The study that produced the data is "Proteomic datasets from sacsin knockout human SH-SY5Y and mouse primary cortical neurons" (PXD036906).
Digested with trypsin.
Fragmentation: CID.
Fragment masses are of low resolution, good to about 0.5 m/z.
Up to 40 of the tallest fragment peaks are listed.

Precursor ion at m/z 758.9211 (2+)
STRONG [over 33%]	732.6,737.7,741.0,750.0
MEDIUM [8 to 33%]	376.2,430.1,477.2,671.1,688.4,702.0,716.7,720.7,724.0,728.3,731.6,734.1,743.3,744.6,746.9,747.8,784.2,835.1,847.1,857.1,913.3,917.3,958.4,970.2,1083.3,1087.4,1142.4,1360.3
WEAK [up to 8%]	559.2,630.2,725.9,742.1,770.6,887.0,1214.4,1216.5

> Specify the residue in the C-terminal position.
Residue: arginine (R).

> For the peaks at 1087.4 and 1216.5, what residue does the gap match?
The gap amounts to 129.1; the matching residue is glutamate (E) at residue mass 129.0.

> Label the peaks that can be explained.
{"430.1": "b2", "559.2": "b3", "630.2": "b4", "743.3": "b5", "750.0": "precursor-H2O++", "857.1": "b6", "958.4": "y8", "970.2": "b7", "1083.3": "b8", "1087.4": "y9", "1214.4": "b9", "1216.5": "y10"}

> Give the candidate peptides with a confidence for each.
(+229.16)-AEEALNLLMQR
Certainty: very strong

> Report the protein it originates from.
CD109 antigen (Cd109, Q8R422), residues 1106 to 1116.